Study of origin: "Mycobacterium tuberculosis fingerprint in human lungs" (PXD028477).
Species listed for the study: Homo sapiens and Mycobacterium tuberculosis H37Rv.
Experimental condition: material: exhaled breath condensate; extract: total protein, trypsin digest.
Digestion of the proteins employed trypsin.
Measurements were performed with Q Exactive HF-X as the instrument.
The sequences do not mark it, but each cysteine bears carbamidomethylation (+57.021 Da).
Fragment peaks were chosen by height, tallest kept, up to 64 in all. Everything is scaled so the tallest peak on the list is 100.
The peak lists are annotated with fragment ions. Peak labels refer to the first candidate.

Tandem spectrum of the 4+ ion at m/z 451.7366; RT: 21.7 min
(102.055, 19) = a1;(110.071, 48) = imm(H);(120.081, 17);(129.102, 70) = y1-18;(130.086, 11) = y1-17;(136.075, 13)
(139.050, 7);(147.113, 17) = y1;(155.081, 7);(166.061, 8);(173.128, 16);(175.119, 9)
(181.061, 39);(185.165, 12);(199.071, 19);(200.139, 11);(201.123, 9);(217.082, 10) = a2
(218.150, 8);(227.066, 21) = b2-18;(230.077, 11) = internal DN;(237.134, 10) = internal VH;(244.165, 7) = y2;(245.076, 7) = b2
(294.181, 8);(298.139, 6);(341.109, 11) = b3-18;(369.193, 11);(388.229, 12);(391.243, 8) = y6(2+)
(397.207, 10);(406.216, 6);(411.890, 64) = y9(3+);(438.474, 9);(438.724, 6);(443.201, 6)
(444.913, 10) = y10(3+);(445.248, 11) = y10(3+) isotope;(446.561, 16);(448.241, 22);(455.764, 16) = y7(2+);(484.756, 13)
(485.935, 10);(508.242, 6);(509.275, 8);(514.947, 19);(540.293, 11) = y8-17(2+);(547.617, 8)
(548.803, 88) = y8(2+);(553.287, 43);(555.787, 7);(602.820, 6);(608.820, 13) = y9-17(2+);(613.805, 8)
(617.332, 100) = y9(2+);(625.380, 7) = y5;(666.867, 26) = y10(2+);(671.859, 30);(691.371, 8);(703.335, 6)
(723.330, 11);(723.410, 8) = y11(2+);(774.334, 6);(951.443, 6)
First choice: EDNLVHWERPQRPK (99%)
Calculated monoisotopic mass: 1802.9176 Da
Error: -0.2 ppm
Intensity explained: 56%
From protein: Pregnancy zone protein (PZP, P20742)
Position in protein: 1183-1196
Precursor neutral mass: 1802.917 Da
Residues the ladder does not order: E1-D2, P10-R12